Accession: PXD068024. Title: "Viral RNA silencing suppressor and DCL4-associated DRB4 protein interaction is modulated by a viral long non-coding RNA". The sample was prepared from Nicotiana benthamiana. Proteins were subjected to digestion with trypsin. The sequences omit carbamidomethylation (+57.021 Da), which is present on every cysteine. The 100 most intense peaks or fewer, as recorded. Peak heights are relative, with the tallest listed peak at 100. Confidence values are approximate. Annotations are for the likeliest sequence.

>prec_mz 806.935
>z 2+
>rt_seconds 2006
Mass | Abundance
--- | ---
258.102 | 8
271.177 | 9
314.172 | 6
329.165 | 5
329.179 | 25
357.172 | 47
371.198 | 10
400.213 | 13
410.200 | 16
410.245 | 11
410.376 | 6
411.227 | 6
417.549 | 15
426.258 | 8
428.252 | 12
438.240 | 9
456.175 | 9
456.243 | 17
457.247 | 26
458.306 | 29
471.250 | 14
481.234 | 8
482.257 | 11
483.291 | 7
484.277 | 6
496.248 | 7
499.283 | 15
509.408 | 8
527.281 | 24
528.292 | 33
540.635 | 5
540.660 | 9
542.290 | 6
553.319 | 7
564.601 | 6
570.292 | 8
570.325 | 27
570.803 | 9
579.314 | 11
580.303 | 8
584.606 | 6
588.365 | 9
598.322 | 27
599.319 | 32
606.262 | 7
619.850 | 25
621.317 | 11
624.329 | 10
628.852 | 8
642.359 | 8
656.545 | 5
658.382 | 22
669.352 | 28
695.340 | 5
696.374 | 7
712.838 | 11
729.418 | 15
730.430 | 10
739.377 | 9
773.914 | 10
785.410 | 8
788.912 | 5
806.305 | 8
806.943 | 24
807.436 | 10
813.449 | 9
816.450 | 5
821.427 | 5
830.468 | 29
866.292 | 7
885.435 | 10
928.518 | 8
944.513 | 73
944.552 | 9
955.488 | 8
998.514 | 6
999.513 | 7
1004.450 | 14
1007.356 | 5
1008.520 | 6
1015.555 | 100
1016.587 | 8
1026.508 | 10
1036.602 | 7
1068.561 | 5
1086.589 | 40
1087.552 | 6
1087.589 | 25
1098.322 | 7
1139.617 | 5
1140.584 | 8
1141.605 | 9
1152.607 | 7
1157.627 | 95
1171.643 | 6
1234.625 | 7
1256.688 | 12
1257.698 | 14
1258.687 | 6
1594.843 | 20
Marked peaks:
458.306 → y4
658.382 → y6
729.418 → y7
830.468 → y8
944.513 → y9
1015.555 → y10
1086.589 → y11
1157.627 → y12
579.314 → y12++
1256.688 → y13
628.852 → y13++
357.172 → b4
456.243 → b5
527.281 → b6
598.322 → b7
669.352 → b8
955.488 → b11
1026.508 → b12
271.177 → y2-NH3
570.325 → y5-NH3
813.449 → y8-NH3
998.514 → y10-NH3
499.283 → y10-H2O++
1068.561 → y11-H2O
1139.617 → y12-H2O
1140.584 → y12-NH3
570.803 → y12-NH3++
619.850 → y13-H2O++
438.240 → b5-H2O
580.303 → b7-H2O
1008.520 → b12-H2O
329.179 → a4
314.172 → int DVV
1087.589 → y11 isotope
1257.698 → y13 isotope
Peptide call: AADVVAAANTAAEVALR (prob. 0.99)
PTMs: none
Formula: C68H117N21O24
Calculated monoisotopic mass: 1611.8580 Da
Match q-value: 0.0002
Precursor neutral mass: 1611.855 Da
Order taken from the database: A1-V4, V14-R17